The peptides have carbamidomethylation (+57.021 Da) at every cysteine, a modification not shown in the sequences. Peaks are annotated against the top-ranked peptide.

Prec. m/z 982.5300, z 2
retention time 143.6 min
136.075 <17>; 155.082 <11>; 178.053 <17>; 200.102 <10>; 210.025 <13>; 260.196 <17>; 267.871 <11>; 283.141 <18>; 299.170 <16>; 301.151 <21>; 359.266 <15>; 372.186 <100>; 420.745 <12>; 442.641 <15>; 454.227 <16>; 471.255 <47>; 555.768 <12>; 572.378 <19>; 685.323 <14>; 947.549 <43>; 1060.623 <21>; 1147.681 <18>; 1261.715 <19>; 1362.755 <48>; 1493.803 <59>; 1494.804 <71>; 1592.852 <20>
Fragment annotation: 260.196 = y2 +LK, 359.266 = y3 +V, 572.378 = y5 +NV, 947.549 = y8 +FLD, 1060.623 = y9 +L, 1147.681 = y10 +S, 1261.715 = y11 +N, 1362.755 = y12 +T, 1493.803 = y13 +M, 1592.852 = y14 +V, 301.151 = b3 +ATQ, 372.186 = b4 +A, 471.255 = b5 +V, 155.082 = b2-H2O, 283.141 = b3-H2O, 454.227 = b5-NH3, 685.323 = b7-H2O, 200.102 = internal QA, 299.170 = internal QAV, 1494.804 = y13 isotope
Candidate: ATQAVMTNSLFLDNVVLK - near certain, 99%
Chemical formula: C87H146N22O27S
Calculated monoisotopic mass: 1963.0448 Da
Share of listed intensity explained: 86%
Protein match: Trifunctional enzyme subunit alpha, mitochondrial (ech-1.2, Q9GYT0)
Measured neutral mass: 1963.045 Da

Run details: The origin of the sample is Caenorhabditis elegans. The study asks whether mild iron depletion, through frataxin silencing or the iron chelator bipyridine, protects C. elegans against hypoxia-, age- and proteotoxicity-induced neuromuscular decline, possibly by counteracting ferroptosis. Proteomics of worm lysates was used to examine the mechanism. Conditions of this sample: material: whole worms; extract: tryptic digest of worm lysate. Protein digestion was performed with trypsin. The mass spectrometer used for acquisition was Q Exactive.